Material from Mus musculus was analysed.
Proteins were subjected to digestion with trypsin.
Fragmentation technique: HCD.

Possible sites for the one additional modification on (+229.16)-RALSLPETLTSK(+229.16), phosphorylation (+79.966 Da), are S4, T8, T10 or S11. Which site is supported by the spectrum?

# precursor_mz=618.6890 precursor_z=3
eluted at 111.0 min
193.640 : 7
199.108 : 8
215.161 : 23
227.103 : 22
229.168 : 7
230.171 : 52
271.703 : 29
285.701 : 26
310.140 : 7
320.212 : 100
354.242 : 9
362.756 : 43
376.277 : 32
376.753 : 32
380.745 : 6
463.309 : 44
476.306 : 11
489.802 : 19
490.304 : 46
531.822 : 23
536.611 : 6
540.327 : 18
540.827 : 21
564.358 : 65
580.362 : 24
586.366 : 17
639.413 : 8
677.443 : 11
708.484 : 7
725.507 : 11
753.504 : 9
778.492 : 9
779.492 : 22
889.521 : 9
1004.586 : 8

The modification resides on S4; written in full, (+229.16)-RALS(+79.97)LPETLTSK(+229.16). S4 accounts for y5 at 778.492 and y7 at 1004.586, which T8 cannot do. Fits S4, not T10: y3 at 564.358, y4 at 677.443 and y5 at 778.492. A modification at S4 accounts for y2 at 463.309, y3 at 564.358 and y4 at 677.443, whereas one at S11 does not.

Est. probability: 0.99
Fragment ions: y1 376.28 | y2 463.31 | y3 564.36 | y4 677.44 | y5 778.49 | y7 1004.59 | b1 2+ 193.64 | b3 2+ 285.70 | y5-H2O 2+ 380.75 | y6-H2O 889.52 | b4-H3PO4 639.41 | b4-H3PO4 2+ 320.21 | b5-H3PO4 2+ 376.75 | b7-H3PO4 2+ 489.80 | b8-H3PO4 2+ 540.33 | int. PE-CO 199.11 | int. PE 227.10 | cleaved tag 230.17 | b8-H3PO4 2+ iso1 540.83